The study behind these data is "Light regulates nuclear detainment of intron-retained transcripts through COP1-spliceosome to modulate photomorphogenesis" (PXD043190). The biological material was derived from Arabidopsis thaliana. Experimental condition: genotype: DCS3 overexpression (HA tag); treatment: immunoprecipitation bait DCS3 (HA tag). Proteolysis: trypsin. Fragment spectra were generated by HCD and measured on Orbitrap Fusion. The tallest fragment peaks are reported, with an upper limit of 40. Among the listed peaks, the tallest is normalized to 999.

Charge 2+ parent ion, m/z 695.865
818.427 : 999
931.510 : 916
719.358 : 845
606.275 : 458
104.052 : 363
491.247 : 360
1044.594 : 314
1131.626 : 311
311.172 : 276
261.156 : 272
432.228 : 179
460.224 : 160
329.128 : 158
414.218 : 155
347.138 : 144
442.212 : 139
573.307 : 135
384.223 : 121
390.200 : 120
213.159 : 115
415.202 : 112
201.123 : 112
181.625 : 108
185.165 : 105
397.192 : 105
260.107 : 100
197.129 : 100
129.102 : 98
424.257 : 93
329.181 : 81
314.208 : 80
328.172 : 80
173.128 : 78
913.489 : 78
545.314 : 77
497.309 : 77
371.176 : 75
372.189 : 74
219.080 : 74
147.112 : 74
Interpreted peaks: 147.11 (y_1 +K), 261.16 (y_2 +N), 390.20 (y_3 +E), 491.25 (y_4 +T), 606.28 (y_5 +D), 719.36 (y_6 +I), 818.43 (y_7 +V), 931.51 (y_8 +L), 1044.59 (y_9 +L), 1131.63 (y_10 +S), 260.11 (b_3 +AGM), 347.14 (b_4 +S), 460.22 (b_5 +L), 573.31 (b_6 +L), 129.10 (y_1-18), 372.19 (y_3-18), 329.13 (b_4-18), 442.21 (b_5-18), 432.23 (a_5), 545.31 (a_6), 173.13 (internal-SL-28), 185.17 (internal-LV-28), 201.12 (internal-SL), 213.16 (internal-LV), 219.08 (internal-MS), 314.21 (internal-SLL), 104.05 (imm M)
Peptide call: AGMSLLVIDTENK
Estimated probability: 99%
Modifications: none
Calculated monoisotopic mass: 1389.7174 Da
Precursor neutral mass: 1389.715 Da
Order taken from the database: A1-M3